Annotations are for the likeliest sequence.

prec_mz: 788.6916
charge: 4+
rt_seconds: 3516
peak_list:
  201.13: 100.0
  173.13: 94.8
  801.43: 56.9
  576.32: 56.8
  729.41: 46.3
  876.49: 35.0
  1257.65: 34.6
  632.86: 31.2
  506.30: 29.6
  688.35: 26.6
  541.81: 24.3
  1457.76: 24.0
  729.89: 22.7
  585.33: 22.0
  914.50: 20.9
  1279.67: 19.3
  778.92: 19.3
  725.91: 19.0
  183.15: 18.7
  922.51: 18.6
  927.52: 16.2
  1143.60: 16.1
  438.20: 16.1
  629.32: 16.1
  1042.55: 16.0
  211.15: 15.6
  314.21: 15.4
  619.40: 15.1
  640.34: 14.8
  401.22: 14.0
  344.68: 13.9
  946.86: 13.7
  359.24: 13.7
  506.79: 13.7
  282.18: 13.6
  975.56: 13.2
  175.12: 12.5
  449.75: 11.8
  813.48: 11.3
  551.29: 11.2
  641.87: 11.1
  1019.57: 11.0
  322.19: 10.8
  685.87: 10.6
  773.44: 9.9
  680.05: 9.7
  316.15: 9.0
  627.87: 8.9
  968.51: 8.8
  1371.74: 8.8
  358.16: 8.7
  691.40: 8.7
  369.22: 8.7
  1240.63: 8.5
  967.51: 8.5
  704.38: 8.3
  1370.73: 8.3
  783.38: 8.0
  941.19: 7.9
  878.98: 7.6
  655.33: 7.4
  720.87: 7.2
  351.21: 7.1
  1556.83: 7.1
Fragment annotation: {"y1 +R": 175.12, "y3 +AL": 359.24, "y5 +LF": 619.40, "y7 +GH": 813.48, "y8 +N": 927.52, "y9 +D": 1042.55, "y10 +T": 1143.60, "y11 +N": 1257.65, "y11(2+)": 629.32, "y12 +I": 1370.73, "y12(2+)": 685.87, "y13 +S": 1457.76, "y14 +V": 1556.83, "y14(2+)": 778.92, "y16(2+) +SL": 878.98, "y17(2+) +A": 914.50, "y19(2+) +PL": 1019.57, "y19(3+)": 680.05, "y26(3+)": 946.86, "b2 +SL": 201.13, "b3 +L": 314.21, "y11-NH3": 1240.63, "y13-NH3(2+)": 720.87, "a2": 173.13, "int(LP-CO)": 183.15, "int(LP)": 211.15, "int(PLA)": 282.18, "int(PLAS)": 369.22, "int(PPQD)": 438.20, "int(PPQDL)": 551.29, "int(PPQDLH)": 688.35, "int(PQDLHL)": 704.38, "y12 13C": 1371.74}
Sequence: SLLPPQDLHLPLASLVSINTDNGHLFALR 99%
Modified residues: none
Formula: C143H231N39O41
Theoretical neutral mass: 3150.7190 Da
Mass error: +5.8 ppm
Cleavages seen: 16 of 28
From protein: Protocadherin beta-11 (PCDHB11, Q9Y5F2)
Protein's organism: Homo sapiens
Neutral mass: 3150.737 Da

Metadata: In terms of species, the sample is from Homo sapiens. The technique used to fragment the peptides was HCD.